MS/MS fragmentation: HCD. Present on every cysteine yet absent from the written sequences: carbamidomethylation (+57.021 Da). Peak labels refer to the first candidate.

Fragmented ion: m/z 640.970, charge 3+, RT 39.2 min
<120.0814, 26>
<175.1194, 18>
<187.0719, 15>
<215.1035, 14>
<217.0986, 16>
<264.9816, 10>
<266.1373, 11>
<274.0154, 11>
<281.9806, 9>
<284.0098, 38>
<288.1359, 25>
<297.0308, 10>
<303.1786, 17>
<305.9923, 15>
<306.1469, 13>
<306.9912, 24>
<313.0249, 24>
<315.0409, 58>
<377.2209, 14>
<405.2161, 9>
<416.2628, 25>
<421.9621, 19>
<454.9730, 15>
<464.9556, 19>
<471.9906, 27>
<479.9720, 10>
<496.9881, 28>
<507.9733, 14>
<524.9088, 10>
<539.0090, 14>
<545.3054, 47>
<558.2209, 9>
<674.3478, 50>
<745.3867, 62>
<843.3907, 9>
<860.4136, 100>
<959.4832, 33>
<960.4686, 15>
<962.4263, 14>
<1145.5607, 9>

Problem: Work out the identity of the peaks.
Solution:
175.1194  y1
303.1786  y2
416.2628  y3
545.3054  y4
674.3478  y5
745.3867  y6
860.4136  y7
959.4832  y8
306.1469  b3
405.2161  b4
962.4263  b10
843.3907  y7-NH3
217.0986  b2-H2O
288.1359  b3-H2O
377.2209  a4
187.0719  internal GE
215.1035  internal VD
120.0814  immonium F

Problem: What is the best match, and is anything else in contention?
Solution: FSAVAGQDGEVDAEELQR (99%)

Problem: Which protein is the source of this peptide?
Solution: Grancalcin (GCA, P28676), residues 58 to 75.

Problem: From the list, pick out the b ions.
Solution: b3, b4 and b10.

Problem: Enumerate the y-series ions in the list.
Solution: y1, y2, y3, y4, y5, y6, y7 and y8.